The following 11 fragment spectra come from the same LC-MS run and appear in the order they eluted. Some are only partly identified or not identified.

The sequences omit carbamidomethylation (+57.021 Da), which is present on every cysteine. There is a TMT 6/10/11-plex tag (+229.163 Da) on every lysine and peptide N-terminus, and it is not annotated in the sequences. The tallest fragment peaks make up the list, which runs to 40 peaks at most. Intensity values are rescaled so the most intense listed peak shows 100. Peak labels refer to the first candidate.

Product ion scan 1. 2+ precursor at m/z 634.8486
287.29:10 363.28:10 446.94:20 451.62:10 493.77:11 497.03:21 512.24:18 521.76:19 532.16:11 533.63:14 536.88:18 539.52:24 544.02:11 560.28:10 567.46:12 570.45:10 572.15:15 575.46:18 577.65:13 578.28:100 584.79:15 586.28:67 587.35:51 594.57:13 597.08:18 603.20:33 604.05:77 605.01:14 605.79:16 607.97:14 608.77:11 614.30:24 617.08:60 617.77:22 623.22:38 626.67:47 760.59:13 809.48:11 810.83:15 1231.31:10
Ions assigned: none made
Top hit: unidentified

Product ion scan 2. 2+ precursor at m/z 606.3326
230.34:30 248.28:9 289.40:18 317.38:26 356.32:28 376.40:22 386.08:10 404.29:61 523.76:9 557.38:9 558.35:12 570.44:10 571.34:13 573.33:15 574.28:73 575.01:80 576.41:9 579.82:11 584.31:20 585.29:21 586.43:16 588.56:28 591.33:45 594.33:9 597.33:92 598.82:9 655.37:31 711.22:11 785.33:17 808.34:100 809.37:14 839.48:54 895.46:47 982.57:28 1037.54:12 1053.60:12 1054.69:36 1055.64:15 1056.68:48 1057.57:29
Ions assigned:
  356.32 y(7)++
  376.40 a(2)
  404.29 b(2)
  557.38 y(5)
  570.44 a(4)
  597.33 parent-H2O++
  655.37 b(5)
  808.34 y(8)
  809.37 y(8) 13C
  839.48 b(7)
  895.46 y(9)
  1037.54 b(9)
Top hit: SSPPGPSPTR - 95%

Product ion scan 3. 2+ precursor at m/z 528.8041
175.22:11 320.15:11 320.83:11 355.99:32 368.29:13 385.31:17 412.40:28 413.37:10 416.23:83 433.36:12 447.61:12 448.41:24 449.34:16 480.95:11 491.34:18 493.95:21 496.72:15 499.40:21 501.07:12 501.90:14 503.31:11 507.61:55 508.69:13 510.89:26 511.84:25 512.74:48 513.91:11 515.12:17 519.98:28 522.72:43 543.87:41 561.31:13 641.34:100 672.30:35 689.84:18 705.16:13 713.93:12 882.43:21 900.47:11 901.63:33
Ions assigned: none made
Top hit: no peptide assigned

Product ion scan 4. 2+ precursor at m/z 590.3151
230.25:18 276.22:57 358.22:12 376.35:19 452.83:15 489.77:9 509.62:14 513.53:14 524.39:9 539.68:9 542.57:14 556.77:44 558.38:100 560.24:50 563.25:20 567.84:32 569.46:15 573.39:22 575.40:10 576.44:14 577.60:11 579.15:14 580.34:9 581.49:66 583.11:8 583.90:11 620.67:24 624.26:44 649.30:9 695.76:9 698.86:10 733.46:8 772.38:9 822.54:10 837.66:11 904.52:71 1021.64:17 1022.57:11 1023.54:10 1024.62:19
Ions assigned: none made
Top hit: no reliable match

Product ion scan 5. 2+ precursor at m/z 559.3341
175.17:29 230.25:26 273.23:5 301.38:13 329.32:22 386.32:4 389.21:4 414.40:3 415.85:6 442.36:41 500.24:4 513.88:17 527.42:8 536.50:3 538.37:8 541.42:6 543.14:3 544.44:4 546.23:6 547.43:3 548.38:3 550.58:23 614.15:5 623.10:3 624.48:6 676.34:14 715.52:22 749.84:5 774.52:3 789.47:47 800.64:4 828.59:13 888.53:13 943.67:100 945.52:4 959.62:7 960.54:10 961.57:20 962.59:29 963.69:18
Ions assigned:
  175.17 y(1)
  301.38 a(1)
  329.32 b(1)
  414.40 a(2)
  442.36 b(2)
  527.42 a(3)
  546.23 y(4)-NH3
  547.43 y(4)-NH3 13C
  550.58 parent-H2O++
  676.34 y(5)
  715.52 b(4)
  789.47 y(6)
  800.64 a(5)
  828.59 b(5)
  943.67 b(6)
Top hit: VIICLDR - 75%

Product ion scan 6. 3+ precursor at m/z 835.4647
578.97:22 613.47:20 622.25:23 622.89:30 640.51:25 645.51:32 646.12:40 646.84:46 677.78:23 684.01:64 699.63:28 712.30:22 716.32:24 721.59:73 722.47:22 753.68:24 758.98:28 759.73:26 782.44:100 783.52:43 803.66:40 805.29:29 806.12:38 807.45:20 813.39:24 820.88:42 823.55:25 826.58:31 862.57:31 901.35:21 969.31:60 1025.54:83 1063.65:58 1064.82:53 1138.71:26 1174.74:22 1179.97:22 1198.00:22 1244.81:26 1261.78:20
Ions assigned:
  578.97 b(9)++
  622.25 b(10)++ or y(13)-H2O++
  721.59 b(12)++
  782.44 y(8)
  783.52 y(8) 13C
  805.29 b(14)++
  823.55 b(6)-H2O or y(17)-H2O++
  1063.65 y(11)
  1138.71 b(9)-H2O
  1261.78 y(13)
Top hit: SSRPALPFASPTPAIPAGSTPPR - 65%

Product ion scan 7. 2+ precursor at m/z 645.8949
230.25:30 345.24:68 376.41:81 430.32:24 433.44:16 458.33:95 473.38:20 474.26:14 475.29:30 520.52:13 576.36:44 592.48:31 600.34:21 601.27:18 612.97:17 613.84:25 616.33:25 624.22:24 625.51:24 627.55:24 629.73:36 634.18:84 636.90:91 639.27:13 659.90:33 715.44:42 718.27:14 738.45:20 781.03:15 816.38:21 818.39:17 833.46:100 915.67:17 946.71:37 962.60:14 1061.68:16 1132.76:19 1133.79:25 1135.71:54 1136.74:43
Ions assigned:
  345.24 b(1)
  376.41 y(1)
  430.32 a(2)
  458.33 b(2)
  475.29 y(2)
  576.36 y(3)
  616.33 a(3)
  636.90 parent-H2O++
  715.44 b(4)
  816.38 b(5)
  833.46 y(5)
  915.67 b(6)
  946.71 y(6)
Top hit: DIWATVK - 65%

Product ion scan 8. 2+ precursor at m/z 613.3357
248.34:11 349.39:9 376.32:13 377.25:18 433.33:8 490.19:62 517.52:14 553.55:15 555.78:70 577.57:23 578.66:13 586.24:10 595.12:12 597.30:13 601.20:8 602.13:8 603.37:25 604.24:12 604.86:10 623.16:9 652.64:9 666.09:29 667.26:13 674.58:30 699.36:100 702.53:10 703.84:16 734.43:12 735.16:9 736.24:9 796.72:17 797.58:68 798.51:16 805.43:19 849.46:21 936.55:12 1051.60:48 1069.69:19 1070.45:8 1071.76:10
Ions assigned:
  349.39 a(1)
  377.25 b(1)
  490.19 b(2)
  603.37 b(3)
  604.24 b(3) 13C
  623.16 y(5)
  674.58 b(4)
  736.24 y(6)
  805.43 b(5)
  849.46 y(7)
  936.55 b(6)
  1051.60 b(7)
Top hit: FLLAMMDR - 98%

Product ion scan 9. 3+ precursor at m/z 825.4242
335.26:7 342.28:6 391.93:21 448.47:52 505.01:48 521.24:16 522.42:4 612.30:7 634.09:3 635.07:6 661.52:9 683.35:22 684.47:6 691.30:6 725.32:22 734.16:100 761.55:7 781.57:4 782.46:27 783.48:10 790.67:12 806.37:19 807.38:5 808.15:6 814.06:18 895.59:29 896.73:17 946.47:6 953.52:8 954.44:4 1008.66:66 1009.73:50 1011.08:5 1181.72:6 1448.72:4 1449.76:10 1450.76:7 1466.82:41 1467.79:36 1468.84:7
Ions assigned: none made
Top hit: unknown

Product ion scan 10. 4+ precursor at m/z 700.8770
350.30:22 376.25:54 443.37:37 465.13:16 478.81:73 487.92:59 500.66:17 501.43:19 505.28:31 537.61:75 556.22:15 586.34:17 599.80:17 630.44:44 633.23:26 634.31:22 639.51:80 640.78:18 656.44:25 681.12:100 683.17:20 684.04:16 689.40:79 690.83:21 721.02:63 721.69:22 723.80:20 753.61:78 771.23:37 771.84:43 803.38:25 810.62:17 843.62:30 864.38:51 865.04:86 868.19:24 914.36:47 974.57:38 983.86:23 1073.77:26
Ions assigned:
  376.25 y(1)
  505.28 y(2)
  630.44 b(10)++
  633.23 y(3)
  639.51 y(9)++
  681.12 b(11)++
  721.02 y(10)++
  753.61 b(12)-H2O++
  771.84 y(11)++
  864.38 y(12)++
  914.36 y(13)++
  974.57 b(8)
  1073.77 b(9)
Top hit: TLATGETAVWTYPESFIAQEK - 90%

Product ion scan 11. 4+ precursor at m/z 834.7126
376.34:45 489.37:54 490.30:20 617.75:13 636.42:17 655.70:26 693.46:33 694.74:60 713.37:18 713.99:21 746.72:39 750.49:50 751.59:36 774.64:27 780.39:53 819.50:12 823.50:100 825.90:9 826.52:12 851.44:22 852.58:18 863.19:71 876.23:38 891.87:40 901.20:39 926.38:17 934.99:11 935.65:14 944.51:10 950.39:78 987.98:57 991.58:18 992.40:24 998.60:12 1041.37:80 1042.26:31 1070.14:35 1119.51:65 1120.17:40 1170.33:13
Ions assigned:
  376.34 y(1)
  489.37 y(2)
  490.30 y(2) 13C
  636.42 y(3)
  693.46 y(4)
  750.49 y(5)
  851.44 y(6)
  891.87 b(14)++ or y(15)++
  934.99 b(15)++
  991.58 b(16)++
  998.60 y(7)
  1041.37 b(17)++
  1119.51 b(19)++
Top hit: ALLQSERPDAENEVSLVGVTFTGGFLK - 99%

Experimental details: Origin (species): Paratrimastix pyriformis. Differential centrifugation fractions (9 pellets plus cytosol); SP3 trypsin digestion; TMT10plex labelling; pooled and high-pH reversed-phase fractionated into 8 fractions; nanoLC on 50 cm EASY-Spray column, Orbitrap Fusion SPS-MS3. The peptides come from proteins digested with trypsin. Spectra were recorded on Orbitrap Fusion using CID fragmentation. Fragment m/z values are accurate only to about 0.5.